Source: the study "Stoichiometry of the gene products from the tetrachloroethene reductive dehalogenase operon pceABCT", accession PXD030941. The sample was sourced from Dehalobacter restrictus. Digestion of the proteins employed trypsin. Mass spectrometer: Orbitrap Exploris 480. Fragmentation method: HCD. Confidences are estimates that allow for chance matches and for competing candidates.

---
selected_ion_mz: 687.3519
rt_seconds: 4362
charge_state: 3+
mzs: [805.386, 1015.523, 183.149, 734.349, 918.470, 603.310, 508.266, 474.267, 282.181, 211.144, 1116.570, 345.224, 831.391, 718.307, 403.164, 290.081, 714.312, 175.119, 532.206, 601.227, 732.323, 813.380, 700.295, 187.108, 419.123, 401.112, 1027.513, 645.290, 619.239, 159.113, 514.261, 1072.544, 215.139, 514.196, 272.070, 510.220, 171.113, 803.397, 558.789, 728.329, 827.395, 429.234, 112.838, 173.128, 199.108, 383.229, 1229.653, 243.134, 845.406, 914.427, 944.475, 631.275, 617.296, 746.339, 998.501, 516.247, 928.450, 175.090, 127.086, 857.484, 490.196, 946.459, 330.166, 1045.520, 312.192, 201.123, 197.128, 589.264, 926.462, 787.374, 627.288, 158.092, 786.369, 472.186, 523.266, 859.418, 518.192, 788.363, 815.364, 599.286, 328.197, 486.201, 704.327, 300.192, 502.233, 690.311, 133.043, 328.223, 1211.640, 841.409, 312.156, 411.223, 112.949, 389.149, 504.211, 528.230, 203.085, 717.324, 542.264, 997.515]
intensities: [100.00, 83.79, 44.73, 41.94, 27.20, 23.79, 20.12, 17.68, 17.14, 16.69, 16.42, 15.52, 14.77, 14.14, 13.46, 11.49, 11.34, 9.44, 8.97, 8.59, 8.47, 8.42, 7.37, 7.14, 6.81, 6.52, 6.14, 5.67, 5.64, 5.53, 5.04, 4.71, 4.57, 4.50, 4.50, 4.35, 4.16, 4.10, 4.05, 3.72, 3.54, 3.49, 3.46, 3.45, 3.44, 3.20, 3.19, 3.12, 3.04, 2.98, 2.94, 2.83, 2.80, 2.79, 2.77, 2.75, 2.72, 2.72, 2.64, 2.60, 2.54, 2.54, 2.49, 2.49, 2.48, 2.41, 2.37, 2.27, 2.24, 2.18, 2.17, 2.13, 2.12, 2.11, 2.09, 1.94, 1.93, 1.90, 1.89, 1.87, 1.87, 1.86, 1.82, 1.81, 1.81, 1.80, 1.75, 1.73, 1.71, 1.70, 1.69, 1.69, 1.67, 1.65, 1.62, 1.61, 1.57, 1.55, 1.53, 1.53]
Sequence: VSIEC(+57.02)ELITPIAMEEGLR - 99%
Modifications: carbamidomethylation on C5 | Formula: C88H150N22O30S2 | Mass error: +0.4 ppm | Source protein: Elongation factor Tu (tuf, A0A857DGL7) | Order taken from the database: V1-S2, G16-L17
Fragment assignments: 805.386 (y7), 1015.523 (y9), 183.149 (int(PI-CO)), 734.349 (y6), 918.470 (y8), 603.310 (y5), 508.266 (y9(2+)), 474.267 (y4), 282.181 (b3-H2O), 211.144 (int(PI)), 1116.570 (y10), 345.224 (y3), 831.391 (b7), 718.307 (b6), 403.164 (int(IEC(+57.02))), 290.081 (int(EC(+57.02))), 175.119 (y1), 532.206 (int(IEC(+57.02)E)), 813.380 (b7-H2O), 700.295 (b6-H2O), 187.108 (b2), 419.123 (int(EC(+57.02)E)), 401.112 (int(EC(+57.02)E-H2O)), 1027.513 (b9-H2O), 159.113 (a2), 215.139 (int(IT)), 272.070 (int(EC(+57.02)-H2O)), 171.113 (int(GL)), 803.397 (a7), 558.789 (y10(2+)), 429.234 (b4), 173.128 (int(SI-CO)), 199.108 (int(TP)), 383.229 (int(TPIA)), 1229.653 (y11), 243.134 (int(IE)), 944.475 (b8), 998.501 (y9-NH3), 516.247 (int(C(+57.02)ELI)), 175.090 (int(AM-CO)), 490.196 (int(SIEC(+57.02))), 330.166 (int(SIE)), 1045.520 (b9), 312.192 (int(ITP)), 201.123 (int(SI)), 197.128 (int(IT-H2O)), 589.264 (b5), 926.462 (b8-H2O), 787.374 (y7-H2O), 158.092 (y1-NH3), 788.363 (y7-NH3), 328.197 (y3-NH3), 300.192 (b3), 690.311 (a6), 133.043 (imm. C(cam)), 328.223 (int(LIT)), 1211.640 (y11-H2O), 312.156 (int(SIE-H2O)), 411.223 (b4-H2O), 203.085 (int(AM)), 717.324 (y6-NH3), 542.264 (int(PIAME)), 997.515 (y9-H2O)